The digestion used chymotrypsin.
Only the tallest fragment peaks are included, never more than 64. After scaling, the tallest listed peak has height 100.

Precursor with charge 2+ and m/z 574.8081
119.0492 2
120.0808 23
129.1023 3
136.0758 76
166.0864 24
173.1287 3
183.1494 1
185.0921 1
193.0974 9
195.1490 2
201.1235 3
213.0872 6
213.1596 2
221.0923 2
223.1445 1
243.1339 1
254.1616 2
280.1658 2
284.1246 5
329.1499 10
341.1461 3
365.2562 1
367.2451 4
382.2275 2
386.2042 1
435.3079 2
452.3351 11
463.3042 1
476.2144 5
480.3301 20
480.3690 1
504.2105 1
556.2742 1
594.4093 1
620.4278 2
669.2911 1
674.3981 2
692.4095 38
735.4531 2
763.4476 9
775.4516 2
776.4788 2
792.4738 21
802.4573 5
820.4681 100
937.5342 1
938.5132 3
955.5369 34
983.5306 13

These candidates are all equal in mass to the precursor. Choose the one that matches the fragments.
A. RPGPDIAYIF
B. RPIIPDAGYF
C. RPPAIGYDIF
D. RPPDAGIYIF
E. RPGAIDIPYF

Candidate B, RPIIPDAGYF. Tally of matched b and y ions: 3 for A, 11 for B, 3 for C, 3 for D and 5 for E.

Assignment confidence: confident
Peaks accounted for:
mz,ion
166.0864,y1 +F
329.1499,y2 +Y
669.2911,y6
254.1616,b2 +RP
367.2451,b3 +I
480.3301,b4 +I
692.4095,b6 +PD
763.4476,b7 +A
382.2275,b7++
820.4681,b8 +G
983.5306,b9 +Y
463.3042,b4-NH3
674.3981,b6-H2O
802.4573,b8-H2O
452.3351,a4
735.4531,a7
792.4738,a8
955.5369,a9
185.0921,internal PD-CO
193.0974,internal GY-CO
213.0872,internal PD
221.0923,internal GY
284.1246,internal PDA
341.1461,internal PDAG
504.2105,internal PDAGY
120.0808,imm. F
136.0758,imm. Y